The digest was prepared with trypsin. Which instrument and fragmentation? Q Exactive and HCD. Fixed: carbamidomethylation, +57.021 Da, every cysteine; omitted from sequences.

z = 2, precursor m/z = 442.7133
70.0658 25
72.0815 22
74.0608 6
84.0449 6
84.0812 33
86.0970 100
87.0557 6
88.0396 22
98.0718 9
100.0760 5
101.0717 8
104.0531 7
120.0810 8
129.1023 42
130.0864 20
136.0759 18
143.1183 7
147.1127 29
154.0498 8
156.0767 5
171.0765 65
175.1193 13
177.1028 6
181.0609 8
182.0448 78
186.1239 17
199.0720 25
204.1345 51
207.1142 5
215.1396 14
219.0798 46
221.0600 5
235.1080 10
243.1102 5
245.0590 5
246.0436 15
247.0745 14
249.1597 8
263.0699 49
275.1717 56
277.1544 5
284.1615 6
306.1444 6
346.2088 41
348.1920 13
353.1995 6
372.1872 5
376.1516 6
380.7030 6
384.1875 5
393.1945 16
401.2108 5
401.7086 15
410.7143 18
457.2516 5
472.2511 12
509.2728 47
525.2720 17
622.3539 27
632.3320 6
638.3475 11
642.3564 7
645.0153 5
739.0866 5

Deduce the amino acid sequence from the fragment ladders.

A neutral mass of 883.412 Da follows from the precursor at m/z 442.7133 with charge 2+.

Here is the y series, read from the C-terminus and starting from water plus a proton (19.018):
y1 147.1127: +128.0949 = K
y2 204.1345: +57.0218 = G
y3 275.1717: +71.0372 = A
y4 346.2088: +71.0371 = A
y5 509.2728: +163.0640 = Y
y6 622.3539: +113.0811 = L/I
Subtract the last y ion from the whole peptide (MH+): 262.07 = a gap (could be D + M(+15.99), or M + M, in either order)

b ions, from the N-terminus, starting at a proton (1.007):
b2 263.0699: +262.0626 = a gap (could be D + M(+15.99), or M + M, in either order)
b3 376.1516: +113.0817 = L/I

Together the steps give [262.0626]LYAAGK, with each open stretch written as its mass. I and L are not distinguished.

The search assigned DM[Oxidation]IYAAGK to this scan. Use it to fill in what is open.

- DM[Oxidation]: calculated 262.062, observed 262.0626
Peptide mass: 883.411 Da (calculated).

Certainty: 0.99
Ions assigned: immonium L/I 86.0970 | y3 275.1717 | y2 204.1345 | b2 263.0699 | y5 509.2728 | y1-H2O 129.1023 | y4 346.2088 | immonium K-NH3 84.0812 | y1 147.1127 | y6 622.3539 | b2-CH4SO 199.0720 | a1 88.0396 | y1-NH3 130.0864 | immonium Y 136.0759 | precursor-CH4SO^2 410.7143 | y2-H2O 186.1239 | internal IYA 348.1920 | internal YA 235.1080 | internal IY-CO 249.1597 | immonium M 104.0531 | b3 376.1516 | internal YAA 306.1444 | b2-H2O 245.0590 | internal YA-CO 207.1142 | internal IY 277.1544